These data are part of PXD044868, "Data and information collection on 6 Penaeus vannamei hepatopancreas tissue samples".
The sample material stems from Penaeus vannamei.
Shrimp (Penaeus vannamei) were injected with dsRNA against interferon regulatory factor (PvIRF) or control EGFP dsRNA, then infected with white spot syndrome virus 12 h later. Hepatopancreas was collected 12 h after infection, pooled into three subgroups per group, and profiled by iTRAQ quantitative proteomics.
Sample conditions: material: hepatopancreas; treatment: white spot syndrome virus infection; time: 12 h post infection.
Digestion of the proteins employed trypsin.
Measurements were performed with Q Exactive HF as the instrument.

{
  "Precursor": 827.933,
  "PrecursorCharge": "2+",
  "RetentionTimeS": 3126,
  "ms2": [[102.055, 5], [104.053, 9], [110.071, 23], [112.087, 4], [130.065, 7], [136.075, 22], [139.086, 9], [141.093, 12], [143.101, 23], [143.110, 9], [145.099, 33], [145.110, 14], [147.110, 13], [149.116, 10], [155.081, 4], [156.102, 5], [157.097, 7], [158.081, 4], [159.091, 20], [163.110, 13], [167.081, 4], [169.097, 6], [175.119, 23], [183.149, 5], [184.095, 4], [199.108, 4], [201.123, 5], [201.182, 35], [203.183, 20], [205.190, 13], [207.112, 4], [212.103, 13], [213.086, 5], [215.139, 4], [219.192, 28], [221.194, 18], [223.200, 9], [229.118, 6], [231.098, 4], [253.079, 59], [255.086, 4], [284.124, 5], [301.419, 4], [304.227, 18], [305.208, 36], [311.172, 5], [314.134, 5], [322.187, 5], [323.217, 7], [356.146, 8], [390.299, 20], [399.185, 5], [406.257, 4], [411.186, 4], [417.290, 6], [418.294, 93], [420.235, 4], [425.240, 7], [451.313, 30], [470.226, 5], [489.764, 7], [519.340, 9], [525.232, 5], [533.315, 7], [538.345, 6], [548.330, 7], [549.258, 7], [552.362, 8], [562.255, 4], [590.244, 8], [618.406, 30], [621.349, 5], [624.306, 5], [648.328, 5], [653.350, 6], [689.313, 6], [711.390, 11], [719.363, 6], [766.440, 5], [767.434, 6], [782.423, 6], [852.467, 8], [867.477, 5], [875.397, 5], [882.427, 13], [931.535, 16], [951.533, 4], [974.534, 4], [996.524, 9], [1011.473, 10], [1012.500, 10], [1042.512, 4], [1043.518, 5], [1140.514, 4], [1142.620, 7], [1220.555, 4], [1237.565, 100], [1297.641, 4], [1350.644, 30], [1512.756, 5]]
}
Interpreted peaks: {"E immonium": 102.055, "M immonium": 104.053, "R-NH3 immonium": 112.087, "Y immonium": 136.075, "W immonium": 159.091, "y1": 175.119, "internal PEE": 356.146, "a1": 390.299, "b1": 418.294, "y4": 549.258, "internal PEEYA": 590.244, "y5": 648.328, "internal PEEYAV": 689.313, "y6": 719.363, "y7": 882.427, "y8": 1011.473, "y9": 1140.514, "y10": 1237.565}
Peptide: (itraq8)-LPEEYAVWMGR - 99%
PTMs: an iTRAQ 8-plex tag on the N-terminus
Matched intensity: 30%
Bond coverage: 8 of 10
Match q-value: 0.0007
Species: Penaeus vannamei
Neutral mass: 1653.851 Da
Residues whose order the peaks leave open: W8-G10